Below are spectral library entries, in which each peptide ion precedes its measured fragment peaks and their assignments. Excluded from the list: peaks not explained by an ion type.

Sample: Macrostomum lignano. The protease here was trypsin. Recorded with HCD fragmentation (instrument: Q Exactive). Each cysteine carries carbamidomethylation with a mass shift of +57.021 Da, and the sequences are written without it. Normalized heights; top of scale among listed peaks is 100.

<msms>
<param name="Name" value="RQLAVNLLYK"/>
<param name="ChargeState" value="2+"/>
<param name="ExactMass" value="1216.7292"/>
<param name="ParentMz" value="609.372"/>
<ms2>
<ion x="101.0715" int="9" ann="immonium Q"/>
<ion x="129.1025" int="83" ann="y1-H2O"/>
<ion x="130.0865" int="50" ann="y1-NH3"/>
<ion x="136.0759" int="100" ann="immonium Y"/>
<ion x="147.1129" int="68" ann="y1"/>
<ion x="200.1402" int="4" ann="internal NL-CO"/>
<ion x="214.1194" int="6" ann="internal VN"/>
<ion x="228.1348" int="4" ann="internal NL"/>
<ion x="292.1658" int="12" ann="y2-H2O"/>
<ion x="293.1501" int="5" ann="y2-NH3"/>
<ion x="310.1763" int="72" ann="y2"/>
<ion x="341.7034" int="11" ann="b6^2"/>
<ion x="398.2467" int="17" ann="b3"/>
<ion x="423.2605" int="8" ann="y3"/>
<ion x="469.2886" int="15" ann="b4"/>
<ion x="568.3567" int="15" ann="b5"/>
<ion x="665.3766" int="6" ann="b6-NH3"/>
<ion x="682.4003" int="67" ann="b6"/>
<ion x="767.4898" int="31" ann="a7"/>
<ion x="778.4634" int="5" ann="b7-NH3"/>
<ion x="795.4846" int="51" ann="b7"/>
<ion x="880.5746" int="32" ann="a8"/>
<ion x="908.5693" int="39" ann="b8"/>
<ion x="1043.6364" int="13" ann="a9"/>
<ion x="1071.6309" int="10" ann="b9"/>
</ms2>
</msms>
Estimated confidence: very high, 99%

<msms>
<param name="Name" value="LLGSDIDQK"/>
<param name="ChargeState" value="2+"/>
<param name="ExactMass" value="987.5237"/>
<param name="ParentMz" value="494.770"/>
<ms2>
<ion x="101.0715" int="5" ann="immonium Q"/>
<ion x="129.1025" int="23" ann="y1-H2O"/>
<ion x="130.0865" int="6" ann="y1-NH3"/>
<ion x="143.1181" int="4" ann="internal LG-CO"/>
<ion x="147.1129" int="12" ann="y1"/>
<ion x="171.1129" int="3" ann="internal LG"/>
<ion x="199.1808" int="100" ann="a2"/>
<ion x="201.1236" int="6" ann="internal DI-CO"/>
<ion x="227.1756" int="18" ann="b2"/>
<ion x="229.1185" int="5" ann="internal DI"/>
<ion x="242.0773" int="6" ann="internal GSD-H2O"/>
<ion x="244.0928" int="5" ann="internal DQ"/>
<ion x="257.1610" int="16" ann="y2-H2O"/>
<ion x="258.1451" int="33" ann="y2-NH3"/>
<ion x="260.0878" int="9" ann="internal GSD"/>
<ion x="275.1715" int="28" ann="y2"/>
<ion x="344.1456" int="3" ann="internal DID"/>
<ion x="373.1719" int="11" ann="y3-NH3"/>
<ion x="390.1985" int="22" ann="y3"/>
<ion x="503.2829" int="12" ann="y4"/>
<ion x="618.3094" int="5" ann="y5"/>
<ion x="705.3427" int="5" ann="y6"/>
<ion x="744.3524" int="5" ann="y7-H2O"/>
<ion x="762.3633" int="53" ann="y7"/>
<ion x="875.4473" int="12" ann="y8"/>
</ms2>
</msms>
Estimated confidence: very high, 99%